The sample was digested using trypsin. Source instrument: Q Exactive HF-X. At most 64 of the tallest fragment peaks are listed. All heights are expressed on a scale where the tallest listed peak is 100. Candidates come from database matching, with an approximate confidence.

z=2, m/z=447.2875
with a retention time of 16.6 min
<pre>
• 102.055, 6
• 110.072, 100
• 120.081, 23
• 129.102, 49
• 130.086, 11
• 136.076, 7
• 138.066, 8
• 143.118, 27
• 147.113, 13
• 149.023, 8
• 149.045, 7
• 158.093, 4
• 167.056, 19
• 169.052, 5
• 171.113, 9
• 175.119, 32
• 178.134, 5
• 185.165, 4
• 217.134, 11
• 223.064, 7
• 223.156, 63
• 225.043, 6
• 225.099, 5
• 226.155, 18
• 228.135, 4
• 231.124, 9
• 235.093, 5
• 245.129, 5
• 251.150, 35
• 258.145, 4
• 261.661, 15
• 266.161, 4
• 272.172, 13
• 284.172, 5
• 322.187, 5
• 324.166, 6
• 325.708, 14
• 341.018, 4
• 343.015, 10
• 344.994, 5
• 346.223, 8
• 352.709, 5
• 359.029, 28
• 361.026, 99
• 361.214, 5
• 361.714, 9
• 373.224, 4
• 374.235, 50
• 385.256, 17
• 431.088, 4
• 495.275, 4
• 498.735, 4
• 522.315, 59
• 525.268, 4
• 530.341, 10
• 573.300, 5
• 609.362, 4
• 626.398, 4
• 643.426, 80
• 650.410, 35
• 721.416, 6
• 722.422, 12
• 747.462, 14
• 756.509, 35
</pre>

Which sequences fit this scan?
HILNIKR, probability 0.95

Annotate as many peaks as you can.
y1	175.12
y4	530.34
y5	643.43
y6	756.51
b2	251.15
y1-17	158.09
y5-17	626.40
b3-18	346.22
a2	223.16
immonium H	110.07

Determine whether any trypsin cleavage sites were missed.
1 missed, following K6.

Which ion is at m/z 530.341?
The peak at m/z 530.341 comes from y4, that is, the last 4 residues (NIKR), charge 1+.

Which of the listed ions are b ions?
b2.

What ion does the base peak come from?
The m/z 110.072 peak is immonium H, meaning the immonium ion of histidine.